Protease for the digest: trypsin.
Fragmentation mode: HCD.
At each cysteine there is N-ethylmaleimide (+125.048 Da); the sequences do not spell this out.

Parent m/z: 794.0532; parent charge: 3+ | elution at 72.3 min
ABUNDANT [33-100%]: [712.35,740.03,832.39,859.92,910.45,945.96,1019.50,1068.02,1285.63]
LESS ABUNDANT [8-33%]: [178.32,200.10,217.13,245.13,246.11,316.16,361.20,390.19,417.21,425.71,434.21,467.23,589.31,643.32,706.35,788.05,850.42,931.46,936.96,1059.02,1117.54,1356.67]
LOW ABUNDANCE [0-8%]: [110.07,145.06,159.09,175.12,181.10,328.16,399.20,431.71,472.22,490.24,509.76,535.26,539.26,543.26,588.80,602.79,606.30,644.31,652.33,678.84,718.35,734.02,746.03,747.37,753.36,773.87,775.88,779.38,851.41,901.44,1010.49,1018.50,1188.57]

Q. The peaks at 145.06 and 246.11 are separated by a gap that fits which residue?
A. The step is 101.05; threonine (T) has residue mass 101.05 and matches it.

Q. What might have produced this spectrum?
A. SGTPFATPAGHAPAWVNEVEWR (almost certain, 99%)

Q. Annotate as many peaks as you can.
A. 110.07 -> imm H, 145.06 -> b_2, 159.09 -> imm W, 175.12 -> y_1, 217.13 -> int. PF-CO, 245.13 -> int. PF, 246.11 -> b_3, 316.16 -> int. PFA, 361.20 -> y_2, 417.21 -> int. TPFA, 434.21 -> int. PAGHA, 472.22 -> b_5-H2O, 539.26 -> b_12-H2O(2+), 543.26 -> b_6-H2O, 589.31 -> y_4, 643.32 -> y_10(2+), 644.31 -> b_7-H2O, 678.84 -> y_11(2+), 712.35 -> y_19(3+), 718.35 -> y_5, 746.03 -> y_20(3+), 747.37 -> y_12(2+), 775.88 -> y_13(2+), 788.05 -> precursor-H2O(3+), 832.39 -> y_6, 851.41 -> y_15-NH3(2+), 859.92 -> y_15(2+), 901.44 -> y_16-H2O(2+), 910.45 -> y_16(2+), 931.46 -> y_7, 936.96 -> b_19-H2O(2+), 945.96 -> b_19(2+), 1010.49 -> b_20(2+), 1019.50 -> y_18(2+), 1059.02 -> y_19-H2O(2+), 1068.02 -> y_19(2+), 1117.54 -> y_8, 1188.57 -> y_9, 1285.63 -> y_10, 1356.67 -> y_11